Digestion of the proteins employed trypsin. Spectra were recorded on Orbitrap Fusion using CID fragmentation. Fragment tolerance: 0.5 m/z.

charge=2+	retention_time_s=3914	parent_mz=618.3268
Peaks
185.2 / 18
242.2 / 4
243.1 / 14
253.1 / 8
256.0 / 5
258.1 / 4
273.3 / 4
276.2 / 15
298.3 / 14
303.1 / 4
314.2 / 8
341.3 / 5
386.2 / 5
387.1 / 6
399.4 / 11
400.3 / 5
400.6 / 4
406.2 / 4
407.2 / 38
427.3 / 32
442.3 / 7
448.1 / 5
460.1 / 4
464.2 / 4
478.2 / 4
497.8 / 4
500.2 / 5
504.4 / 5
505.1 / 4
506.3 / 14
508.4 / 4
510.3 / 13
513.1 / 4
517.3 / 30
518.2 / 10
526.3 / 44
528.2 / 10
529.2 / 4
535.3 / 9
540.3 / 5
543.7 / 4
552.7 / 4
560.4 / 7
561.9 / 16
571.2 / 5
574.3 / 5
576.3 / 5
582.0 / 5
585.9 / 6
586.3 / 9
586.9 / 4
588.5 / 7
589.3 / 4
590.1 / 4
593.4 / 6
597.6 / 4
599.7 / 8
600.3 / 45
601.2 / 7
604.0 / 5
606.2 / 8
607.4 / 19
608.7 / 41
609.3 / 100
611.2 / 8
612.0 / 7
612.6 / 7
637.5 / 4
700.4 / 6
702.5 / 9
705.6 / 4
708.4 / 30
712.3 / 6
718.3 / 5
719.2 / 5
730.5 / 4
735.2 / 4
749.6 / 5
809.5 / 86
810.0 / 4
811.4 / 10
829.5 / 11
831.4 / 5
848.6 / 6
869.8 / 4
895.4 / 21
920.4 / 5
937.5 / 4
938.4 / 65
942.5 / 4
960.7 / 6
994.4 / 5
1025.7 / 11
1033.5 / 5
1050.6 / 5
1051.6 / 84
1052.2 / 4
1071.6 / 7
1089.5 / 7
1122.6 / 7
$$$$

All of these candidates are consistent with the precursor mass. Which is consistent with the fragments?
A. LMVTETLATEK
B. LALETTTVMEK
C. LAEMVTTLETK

Choose B, LALETTTVMEK. Per candidate, the matched b and y ions number 7 for A, 19 for B and 7 for C.

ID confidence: 99%
Matched peaks:
- b_2, 185.2
- y_2, 276.2
- b_3, 298.3
- a_4, 399.4
- y_3, 407.2
- b_4, 427.3
- y_4, 506.3
- b_5-H2O, 510.3
- y_9-H2O++, 517.3
- y_9++, 526.3
- b_5, 528.2
- b_5 isotope, 529.2
- y_10++, 561.9
- y_5, 607.4
- precursor-H2O++, 609.3
- a_7, 702.5
- y_6, 708.4
- b_7, 730.5
- y_7, 809.5
- b_8-H2O, 811.4
- b_8, 829.5
- y_8-H2O, 920.4
- y_8, 938.4
- b_9-H2O, 942.5
- b_9, 960.7
- y_9-H2O, 1033.5
- y_9, 1051.6
- b_10-H2O, 1071.6
- b_10, 1089.5
- y_10, 1122.6